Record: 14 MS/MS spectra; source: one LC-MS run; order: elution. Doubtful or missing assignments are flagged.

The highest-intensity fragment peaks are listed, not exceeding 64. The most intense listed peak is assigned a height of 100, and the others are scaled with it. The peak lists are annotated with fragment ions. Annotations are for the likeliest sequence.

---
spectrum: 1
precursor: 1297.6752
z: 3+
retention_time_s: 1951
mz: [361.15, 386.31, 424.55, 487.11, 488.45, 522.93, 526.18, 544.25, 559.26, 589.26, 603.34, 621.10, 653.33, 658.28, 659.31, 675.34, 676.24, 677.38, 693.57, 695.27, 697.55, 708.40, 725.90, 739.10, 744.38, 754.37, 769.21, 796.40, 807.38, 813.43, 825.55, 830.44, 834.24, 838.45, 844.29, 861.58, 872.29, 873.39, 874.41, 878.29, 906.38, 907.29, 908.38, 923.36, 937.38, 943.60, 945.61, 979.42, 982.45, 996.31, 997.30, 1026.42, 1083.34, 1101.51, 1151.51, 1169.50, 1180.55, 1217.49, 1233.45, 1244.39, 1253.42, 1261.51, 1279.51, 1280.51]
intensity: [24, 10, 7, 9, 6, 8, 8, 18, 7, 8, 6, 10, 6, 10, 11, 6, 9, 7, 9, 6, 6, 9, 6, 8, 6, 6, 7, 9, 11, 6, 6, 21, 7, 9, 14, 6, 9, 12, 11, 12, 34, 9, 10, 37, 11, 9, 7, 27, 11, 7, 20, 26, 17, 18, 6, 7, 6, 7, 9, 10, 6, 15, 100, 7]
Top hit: not identified

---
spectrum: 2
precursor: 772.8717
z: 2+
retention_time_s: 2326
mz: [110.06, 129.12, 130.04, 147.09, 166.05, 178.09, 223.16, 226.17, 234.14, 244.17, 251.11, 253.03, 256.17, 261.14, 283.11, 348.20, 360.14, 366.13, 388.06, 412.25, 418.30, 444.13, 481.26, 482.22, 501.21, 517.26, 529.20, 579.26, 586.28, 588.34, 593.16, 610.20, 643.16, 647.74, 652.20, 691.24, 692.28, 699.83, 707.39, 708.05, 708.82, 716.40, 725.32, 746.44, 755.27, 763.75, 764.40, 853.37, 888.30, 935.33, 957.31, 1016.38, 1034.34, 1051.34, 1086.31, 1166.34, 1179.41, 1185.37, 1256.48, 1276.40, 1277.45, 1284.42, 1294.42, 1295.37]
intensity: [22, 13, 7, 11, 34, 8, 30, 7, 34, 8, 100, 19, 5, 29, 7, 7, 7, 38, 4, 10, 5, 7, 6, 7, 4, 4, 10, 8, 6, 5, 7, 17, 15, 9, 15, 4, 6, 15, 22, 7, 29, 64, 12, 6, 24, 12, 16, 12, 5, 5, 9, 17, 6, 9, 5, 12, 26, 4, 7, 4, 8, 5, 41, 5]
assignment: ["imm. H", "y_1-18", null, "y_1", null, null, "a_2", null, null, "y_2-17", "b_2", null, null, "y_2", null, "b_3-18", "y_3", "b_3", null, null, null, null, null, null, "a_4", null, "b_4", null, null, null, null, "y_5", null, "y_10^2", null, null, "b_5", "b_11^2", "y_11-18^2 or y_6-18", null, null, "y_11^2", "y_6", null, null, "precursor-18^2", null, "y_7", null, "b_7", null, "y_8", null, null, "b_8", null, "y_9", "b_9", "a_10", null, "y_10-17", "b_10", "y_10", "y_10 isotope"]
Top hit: LHDYYKDEVVNK + a sodium ion in place of a proton (+21.982 Da) (site open) (confidence 90%)

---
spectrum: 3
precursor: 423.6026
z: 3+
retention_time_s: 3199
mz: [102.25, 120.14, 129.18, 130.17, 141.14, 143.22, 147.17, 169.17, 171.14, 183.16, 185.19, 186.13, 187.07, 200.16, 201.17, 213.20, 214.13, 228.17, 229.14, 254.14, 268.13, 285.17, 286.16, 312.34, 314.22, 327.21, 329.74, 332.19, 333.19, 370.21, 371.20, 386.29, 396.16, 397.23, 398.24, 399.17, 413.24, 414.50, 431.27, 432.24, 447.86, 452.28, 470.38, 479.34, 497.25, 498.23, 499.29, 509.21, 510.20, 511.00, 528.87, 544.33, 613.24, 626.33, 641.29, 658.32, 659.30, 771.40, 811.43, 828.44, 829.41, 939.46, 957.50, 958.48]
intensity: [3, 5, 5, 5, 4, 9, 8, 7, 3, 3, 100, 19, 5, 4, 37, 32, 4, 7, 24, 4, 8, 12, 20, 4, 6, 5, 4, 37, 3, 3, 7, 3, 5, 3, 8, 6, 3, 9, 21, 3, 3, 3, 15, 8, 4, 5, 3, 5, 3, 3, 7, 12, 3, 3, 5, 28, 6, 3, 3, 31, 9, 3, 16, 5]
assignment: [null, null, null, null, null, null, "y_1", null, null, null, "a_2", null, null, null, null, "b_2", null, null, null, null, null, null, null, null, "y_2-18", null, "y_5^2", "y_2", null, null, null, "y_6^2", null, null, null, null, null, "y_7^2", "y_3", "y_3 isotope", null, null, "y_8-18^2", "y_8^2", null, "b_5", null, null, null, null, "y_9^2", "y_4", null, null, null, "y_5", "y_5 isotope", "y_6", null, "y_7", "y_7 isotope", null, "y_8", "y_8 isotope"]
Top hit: VIVEGINLVK[+57.0215]K (confidence 75%)

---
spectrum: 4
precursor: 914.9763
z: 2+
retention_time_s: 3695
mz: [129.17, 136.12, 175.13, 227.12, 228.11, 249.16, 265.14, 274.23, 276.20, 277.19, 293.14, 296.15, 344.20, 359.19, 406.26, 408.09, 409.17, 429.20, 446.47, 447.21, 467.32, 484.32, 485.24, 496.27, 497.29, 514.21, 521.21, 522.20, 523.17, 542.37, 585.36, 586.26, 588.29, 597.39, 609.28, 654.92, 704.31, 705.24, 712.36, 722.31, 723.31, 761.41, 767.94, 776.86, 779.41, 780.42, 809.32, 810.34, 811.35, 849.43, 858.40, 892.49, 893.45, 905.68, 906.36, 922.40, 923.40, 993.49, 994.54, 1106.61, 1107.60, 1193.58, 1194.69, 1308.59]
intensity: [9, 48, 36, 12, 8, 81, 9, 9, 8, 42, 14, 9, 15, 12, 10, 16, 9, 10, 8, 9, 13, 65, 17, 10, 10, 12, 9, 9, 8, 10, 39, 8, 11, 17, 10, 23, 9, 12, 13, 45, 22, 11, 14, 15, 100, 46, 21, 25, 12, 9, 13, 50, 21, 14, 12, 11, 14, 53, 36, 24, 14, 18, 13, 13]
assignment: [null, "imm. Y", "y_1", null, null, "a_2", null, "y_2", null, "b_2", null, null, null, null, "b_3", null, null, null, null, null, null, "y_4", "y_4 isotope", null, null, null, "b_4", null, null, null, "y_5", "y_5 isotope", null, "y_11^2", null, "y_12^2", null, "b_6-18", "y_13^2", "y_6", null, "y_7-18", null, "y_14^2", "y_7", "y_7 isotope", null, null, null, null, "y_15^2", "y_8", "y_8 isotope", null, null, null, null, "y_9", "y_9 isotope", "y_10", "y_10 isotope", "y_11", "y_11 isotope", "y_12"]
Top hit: IYEDN[+0.9840]SLTIGHTPLVR (confidence 98%)
Theoretical neutral mass: 1827.9367 Da
Cleavages seen: 14 of 15

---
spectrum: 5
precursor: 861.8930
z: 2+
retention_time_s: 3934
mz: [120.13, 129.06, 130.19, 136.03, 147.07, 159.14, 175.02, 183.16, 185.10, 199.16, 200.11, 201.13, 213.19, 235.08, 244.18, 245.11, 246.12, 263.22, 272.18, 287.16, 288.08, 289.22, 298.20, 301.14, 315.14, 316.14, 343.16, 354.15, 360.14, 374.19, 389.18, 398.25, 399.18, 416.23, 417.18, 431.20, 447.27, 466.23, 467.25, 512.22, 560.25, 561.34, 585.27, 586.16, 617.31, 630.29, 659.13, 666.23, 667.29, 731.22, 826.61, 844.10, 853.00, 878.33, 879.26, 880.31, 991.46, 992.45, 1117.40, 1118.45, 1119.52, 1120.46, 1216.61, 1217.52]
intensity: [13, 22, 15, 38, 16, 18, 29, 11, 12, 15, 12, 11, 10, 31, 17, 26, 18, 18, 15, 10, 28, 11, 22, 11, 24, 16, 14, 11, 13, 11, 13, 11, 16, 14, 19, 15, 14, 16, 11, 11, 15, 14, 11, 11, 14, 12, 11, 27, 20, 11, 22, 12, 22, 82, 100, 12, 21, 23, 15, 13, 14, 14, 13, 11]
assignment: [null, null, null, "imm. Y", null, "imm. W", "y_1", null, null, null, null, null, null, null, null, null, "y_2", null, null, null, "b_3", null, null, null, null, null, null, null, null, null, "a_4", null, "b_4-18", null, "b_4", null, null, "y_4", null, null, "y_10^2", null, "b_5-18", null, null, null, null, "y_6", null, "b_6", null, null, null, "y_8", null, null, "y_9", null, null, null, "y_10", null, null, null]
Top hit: TADEWQIPDAEGYAR at M+1 (confidence 99%)
Theoretical neutral mass: 1720.7693 Da
Cleavages seen: 9 of 14

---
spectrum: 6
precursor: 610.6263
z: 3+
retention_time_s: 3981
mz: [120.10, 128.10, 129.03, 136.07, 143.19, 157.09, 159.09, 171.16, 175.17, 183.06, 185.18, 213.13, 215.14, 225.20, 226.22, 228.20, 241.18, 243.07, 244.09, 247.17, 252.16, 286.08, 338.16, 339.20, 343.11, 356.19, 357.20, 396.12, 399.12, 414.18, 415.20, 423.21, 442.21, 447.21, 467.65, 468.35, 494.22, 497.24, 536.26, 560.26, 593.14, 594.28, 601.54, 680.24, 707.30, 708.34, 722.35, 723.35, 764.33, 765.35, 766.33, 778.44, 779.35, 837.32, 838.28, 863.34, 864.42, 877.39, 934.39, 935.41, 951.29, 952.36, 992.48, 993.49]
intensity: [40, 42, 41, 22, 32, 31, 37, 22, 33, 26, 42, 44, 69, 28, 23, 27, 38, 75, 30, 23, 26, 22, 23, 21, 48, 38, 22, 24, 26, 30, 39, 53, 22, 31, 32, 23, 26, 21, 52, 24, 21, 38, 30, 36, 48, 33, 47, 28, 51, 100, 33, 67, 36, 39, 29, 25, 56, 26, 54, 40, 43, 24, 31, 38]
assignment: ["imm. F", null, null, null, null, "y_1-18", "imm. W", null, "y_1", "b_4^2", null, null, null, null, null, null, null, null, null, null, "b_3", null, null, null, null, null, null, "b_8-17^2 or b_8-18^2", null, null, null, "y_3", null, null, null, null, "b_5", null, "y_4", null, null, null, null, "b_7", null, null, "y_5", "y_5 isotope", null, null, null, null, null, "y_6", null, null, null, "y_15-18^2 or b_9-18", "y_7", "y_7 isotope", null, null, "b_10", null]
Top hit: GGHLEDAQSPDWLFTR at M+1 (confidence 99%)
Theoretical neutral mass: 1827.8540 Da
Cleavages seen: 10 of 15

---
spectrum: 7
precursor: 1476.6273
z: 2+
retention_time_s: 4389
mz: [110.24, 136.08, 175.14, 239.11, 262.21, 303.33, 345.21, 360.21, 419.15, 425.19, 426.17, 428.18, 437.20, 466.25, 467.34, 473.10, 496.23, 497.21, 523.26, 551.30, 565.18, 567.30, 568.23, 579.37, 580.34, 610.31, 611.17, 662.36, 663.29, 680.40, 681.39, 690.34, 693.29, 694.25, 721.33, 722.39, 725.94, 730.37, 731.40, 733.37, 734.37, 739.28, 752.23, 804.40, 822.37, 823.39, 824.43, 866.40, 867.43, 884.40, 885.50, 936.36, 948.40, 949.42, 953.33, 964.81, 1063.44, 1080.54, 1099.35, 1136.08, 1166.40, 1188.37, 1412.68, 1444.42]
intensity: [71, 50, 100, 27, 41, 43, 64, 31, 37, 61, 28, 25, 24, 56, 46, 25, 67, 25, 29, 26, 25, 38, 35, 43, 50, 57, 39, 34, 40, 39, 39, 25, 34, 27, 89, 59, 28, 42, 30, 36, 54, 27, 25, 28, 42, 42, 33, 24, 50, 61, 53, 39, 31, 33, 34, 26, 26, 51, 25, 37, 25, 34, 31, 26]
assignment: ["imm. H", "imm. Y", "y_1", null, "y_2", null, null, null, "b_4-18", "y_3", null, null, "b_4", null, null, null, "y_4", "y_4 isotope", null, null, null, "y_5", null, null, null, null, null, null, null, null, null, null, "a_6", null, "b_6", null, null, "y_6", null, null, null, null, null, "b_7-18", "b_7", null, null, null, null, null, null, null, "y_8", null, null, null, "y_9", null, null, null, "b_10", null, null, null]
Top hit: DAYSFHTSQESLQETYDAM[+15.9949]YAAYSR at M+2 (confidence 95%)
Theoretical neutral mass: 2949.2399 Da
Cleavages seen: 12 of 24

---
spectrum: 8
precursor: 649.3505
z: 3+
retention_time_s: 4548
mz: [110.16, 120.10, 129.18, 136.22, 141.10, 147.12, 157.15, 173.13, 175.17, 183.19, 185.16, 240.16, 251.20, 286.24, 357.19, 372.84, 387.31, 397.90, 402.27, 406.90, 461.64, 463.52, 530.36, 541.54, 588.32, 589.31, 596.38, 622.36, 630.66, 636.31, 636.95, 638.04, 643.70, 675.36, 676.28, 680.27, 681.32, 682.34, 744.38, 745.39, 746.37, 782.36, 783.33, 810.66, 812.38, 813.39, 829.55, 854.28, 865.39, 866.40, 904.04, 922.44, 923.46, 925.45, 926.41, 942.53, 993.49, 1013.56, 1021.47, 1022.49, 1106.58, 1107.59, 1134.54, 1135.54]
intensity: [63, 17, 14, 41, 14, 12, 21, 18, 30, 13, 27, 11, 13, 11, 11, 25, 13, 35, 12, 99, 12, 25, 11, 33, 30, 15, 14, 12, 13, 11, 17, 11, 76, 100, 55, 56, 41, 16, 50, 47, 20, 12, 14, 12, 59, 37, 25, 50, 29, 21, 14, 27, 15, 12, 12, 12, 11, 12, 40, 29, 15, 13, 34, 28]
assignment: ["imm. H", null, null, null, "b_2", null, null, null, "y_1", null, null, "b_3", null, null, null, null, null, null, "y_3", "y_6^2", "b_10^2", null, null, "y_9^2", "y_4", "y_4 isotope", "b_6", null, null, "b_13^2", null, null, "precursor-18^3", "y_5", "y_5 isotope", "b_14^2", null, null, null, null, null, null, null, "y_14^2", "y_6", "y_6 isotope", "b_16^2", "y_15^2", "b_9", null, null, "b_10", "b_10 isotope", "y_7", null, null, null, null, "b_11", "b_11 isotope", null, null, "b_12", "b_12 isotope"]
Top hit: [+26.0157]-GGVSLRPGDGVIHSWLNR (confidence 70%)

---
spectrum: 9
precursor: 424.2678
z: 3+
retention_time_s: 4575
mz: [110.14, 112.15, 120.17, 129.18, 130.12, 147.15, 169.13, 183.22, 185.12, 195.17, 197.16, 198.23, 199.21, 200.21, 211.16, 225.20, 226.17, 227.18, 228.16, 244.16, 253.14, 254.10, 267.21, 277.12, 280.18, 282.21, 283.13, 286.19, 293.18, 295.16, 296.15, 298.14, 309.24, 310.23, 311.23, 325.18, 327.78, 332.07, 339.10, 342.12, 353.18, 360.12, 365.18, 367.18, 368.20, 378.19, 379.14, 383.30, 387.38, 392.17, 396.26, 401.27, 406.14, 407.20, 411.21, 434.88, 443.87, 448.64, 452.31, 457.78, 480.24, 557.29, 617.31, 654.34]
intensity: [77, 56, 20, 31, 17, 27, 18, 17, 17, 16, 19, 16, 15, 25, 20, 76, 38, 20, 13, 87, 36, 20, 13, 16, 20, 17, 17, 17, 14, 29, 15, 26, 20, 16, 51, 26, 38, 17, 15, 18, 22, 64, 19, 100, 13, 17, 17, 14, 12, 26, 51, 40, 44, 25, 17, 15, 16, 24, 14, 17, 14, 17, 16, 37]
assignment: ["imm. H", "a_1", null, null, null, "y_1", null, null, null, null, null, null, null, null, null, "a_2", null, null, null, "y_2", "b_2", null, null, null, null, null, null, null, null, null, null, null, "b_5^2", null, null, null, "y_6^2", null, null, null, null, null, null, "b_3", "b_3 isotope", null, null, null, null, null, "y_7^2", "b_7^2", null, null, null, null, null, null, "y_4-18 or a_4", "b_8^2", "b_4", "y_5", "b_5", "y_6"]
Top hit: [+26.0157]-LLNIHPSLLPK (confidence 90%)
Theoretical neutral mass: 1269.7809 Da
Cleavages seen: 9 of 10

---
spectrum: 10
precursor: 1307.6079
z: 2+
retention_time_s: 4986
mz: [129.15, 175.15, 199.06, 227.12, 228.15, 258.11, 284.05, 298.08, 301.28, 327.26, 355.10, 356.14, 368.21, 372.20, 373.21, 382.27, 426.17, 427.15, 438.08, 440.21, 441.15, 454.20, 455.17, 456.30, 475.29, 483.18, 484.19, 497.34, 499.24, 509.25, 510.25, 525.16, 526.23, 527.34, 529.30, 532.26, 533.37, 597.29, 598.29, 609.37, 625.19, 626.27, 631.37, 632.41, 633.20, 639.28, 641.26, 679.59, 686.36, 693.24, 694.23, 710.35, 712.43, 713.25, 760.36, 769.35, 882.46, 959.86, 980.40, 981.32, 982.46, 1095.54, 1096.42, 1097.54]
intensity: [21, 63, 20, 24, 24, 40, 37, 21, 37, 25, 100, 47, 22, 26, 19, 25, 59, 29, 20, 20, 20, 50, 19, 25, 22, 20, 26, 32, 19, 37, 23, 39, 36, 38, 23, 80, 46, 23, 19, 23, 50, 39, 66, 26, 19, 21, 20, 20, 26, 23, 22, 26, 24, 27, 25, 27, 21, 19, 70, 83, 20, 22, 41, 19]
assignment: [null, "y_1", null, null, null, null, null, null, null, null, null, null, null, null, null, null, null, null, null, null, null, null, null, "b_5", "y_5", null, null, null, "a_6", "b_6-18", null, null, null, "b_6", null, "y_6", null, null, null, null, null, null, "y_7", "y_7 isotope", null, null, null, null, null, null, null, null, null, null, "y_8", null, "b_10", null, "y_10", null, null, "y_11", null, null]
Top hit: TAPEGAVANAYDM[+15.9949]VIN[+0.9840]GYEVGGGSVR (confidence 40%)

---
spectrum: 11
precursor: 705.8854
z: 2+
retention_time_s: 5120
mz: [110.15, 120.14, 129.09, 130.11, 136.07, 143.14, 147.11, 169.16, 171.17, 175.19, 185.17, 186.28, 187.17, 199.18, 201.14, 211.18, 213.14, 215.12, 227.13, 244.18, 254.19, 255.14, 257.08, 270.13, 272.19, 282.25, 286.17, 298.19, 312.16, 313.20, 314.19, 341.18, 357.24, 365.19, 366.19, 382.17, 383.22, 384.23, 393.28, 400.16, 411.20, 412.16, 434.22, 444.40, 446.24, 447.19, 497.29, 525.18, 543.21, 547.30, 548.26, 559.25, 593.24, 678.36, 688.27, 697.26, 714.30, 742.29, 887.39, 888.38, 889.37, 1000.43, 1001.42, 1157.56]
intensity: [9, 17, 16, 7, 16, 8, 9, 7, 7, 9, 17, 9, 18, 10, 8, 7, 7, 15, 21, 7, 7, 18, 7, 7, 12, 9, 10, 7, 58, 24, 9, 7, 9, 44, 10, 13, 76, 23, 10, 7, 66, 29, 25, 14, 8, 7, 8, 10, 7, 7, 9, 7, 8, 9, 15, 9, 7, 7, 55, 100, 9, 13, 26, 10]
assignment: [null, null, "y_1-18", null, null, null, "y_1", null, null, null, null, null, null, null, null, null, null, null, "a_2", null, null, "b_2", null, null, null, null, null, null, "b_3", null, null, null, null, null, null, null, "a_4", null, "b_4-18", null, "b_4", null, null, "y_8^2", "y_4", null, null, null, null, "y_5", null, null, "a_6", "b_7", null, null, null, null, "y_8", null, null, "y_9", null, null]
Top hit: [+26.0157]-LDGVIPGWTEGLK (confidence 85%)
Theoretical neutral mass: 1409.7555 Da
Cleavages seen: 8 of 12

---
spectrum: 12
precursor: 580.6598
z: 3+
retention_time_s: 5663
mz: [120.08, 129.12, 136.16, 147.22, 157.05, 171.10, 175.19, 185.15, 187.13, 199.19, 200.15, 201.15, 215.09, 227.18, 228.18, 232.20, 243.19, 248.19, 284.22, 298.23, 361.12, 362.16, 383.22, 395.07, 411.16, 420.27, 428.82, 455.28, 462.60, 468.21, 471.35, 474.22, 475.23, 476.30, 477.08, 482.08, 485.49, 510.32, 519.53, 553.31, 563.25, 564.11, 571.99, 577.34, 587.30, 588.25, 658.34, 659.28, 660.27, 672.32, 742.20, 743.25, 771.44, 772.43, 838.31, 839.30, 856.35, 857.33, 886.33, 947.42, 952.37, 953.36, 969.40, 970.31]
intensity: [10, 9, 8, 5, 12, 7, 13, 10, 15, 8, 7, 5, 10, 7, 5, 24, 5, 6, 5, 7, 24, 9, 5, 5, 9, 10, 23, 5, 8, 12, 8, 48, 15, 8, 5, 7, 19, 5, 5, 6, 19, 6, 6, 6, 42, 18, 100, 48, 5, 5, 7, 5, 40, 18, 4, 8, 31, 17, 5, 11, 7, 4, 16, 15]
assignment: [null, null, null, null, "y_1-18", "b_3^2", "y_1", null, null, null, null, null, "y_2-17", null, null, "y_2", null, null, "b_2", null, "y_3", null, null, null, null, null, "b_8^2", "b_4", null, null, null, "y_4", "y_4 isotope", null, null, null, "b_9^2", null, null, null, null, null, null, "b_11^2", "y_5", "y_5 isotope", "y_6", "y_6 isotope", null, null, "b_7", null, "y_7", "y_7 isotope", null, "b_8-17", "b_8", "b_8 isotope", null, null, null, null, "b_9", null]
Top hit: [+42.0106]-LKGNTGENLLALLEGR (confidence 80%)

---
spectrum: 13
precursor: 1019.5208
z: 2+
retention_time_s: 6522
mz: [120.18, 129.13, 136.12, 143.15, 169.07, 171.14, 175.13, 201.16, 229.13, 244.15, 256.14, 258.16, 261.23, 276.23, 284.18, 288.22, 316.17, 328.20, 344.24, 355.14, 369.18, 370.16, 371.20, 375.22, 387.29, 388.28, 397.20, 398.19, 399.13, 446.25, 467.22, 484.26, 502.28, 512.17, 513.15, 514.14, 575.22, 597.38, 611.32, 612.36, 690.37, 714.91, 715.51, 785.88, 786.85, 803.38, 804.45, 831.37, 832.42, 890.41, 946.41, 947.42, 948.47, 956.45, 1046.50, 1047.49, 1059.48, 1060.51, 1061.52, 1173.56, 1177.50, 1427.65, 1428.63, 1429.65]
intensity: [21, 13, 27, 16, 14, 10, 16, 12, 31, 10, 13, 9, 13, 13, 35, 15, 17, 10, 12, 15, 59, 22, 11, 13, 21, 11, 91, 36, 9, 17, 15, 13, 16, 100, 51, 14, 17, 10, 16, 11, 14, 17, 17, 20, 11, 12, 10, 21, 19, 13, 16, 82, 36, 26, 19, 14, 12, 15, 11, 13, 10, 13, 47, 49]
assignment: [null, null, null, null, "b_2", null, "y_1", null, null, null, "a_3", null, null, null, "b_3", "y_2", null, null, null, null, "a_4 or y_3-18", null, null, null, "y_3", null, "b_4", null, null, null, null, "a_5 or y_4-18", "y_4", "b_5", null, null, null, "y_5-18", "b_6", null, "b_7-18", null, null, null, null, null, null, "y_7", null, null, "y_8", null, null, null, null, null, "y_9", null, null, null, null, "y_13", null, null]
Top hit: AN[-17.0265]DIDVPSALIDSEIDVLR (confidence 70%)

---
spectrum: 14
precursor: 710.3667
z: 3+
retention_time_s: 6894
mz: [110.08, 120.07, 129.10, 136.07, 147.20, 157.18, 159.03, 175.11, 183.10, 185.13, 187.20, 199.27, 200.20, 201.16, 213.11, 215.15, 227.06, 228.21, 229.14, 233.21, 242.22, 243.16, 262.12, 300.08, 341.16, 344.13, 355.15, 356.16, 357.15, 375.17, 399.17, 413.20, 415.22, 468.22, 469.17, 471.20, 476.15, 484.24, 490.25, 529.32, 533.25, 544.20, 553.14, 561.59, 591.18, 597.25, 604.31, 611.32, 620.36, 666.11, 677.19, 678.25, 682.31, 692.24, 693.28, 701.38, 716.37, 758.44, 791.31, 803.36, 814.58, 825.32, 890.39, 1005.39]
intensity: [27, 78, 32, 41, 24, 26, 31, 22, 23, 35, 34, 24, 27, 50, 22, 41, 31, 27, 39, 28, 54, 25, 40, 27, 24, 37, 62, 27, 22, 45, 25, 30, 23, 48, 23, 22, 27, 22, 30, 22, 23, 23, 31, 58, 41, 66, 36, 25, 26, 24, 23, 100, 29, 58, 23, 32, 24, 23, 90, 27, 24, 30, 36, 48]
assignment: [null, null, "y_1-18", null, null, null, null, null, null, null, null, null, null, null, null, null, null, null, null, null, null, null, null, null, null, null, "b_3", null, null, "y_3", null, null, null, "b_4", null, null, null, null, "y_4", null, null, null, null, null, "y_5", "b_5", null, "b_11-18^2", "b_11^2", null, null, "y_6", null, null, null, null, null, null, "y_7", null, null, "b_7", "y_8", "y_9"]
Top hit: [+42.0106]-AQLLEDLADLDVLSTDDLK (confidence 80%)

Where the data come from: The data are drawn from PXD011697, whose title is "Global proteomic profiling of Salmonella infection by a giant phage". Derived from Salmonella phage SPN3US. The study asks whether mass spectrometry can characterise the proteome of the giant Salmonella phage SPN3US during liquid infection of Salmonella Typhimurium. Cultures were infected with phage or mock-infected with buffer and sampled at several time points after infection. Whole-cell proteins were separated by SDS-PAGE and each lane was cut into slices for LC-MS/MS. Sample details: material: cells; medium: M9CA medium with glucose. Enzyme: trypsin. Data were collected on Orbitrap Fusion Lumos. Fragments were measured at unit resolution, so match them within 0.5 m/z.